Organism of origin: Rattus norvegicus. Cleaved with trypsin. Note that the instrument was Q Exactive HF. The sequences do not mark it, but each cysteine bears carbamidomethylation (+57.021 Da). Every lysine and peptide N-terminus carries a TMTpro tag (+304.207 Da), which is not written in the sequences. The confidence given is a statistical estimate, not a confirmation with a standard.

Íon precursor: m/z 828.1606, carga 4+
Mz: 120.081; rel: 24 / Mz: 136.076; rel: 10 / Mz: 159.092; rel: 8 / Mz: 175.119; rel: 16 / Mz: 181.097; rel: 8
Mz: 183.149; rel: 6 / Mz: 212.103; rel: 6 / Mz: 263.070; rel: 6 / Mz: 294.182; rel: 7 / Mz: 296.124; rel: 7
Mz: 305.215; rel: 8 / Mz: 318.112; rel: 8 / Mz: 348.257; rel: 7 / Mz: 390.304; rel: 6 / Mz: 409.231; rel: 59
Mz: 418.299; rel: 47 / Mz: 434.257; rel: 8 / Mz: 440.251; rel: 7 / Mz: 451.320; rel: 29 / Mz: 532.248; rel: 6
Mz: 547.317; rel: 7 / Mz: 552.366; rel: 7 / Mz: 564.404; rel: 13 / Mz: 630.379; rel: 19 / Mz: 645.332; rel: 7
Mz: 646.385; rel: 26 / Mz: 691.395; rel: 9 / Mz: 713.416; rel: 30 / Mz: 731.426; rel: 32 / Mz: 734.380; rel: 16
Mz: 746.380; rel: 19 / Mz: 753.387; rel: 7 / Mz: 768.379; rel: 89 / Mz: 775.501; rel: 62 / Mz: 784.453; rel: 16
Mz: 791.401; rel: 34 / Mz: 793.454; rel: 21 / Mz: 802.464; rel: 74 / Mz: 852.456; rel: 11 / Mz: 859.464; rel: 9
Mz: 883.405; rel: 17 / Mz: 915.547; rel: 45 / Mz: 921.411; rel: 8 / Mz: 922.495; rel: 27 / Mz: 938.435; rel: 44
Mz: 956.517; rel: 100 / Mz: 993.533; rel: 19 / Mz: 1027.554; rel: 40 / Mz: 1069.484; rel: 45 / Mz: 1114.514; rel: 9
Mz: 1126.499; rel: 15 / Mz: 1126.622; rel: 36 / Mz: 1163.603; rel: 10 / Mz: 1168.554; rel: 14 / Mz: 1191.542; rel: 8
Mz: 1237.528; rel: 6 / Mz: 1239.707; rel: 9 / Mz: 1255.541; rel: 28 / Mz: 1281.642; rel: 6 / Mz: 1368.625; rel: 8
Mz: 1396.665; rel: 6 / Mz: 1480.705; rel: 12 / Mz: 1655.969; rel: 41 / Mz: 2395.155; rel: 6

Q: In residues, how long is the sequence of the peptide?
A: 27 residues in total.

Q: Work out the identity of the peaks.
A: 175.12 (y1), 532.25 (y4), 645.33 (y5), 746.38 (y6), 859.46 (y7), 956.52 (y8), 1027.55 (y9), 1126.62 (y10), 1239.71 (y11), 434.26 (b1), 734.38 (b3), 791.40 (b4), 938.44 (b5), 1069.48 (b6), 1126.50 (b7), 1255.54 (b8), 1368.63 (b9), 921.41 (b5-NH3), 1191.54 (b8-CH4SO), 1237.53 (b8-H2O), 318.11 (MGE internal), 159.09 (imm W), 305.22 (intact tag)

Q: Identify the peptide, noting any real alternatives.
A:
1) EWNGM[+15.9949]MGELLSGQADMIVAPLTINNER (high, 98%)

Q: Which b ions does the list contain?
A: b1, b3, b4, b5, b6, b7, b8 and b9.

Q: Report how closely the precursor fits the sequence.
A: Against the calculated m/z of 828.1614, the error is -0.9 ppm.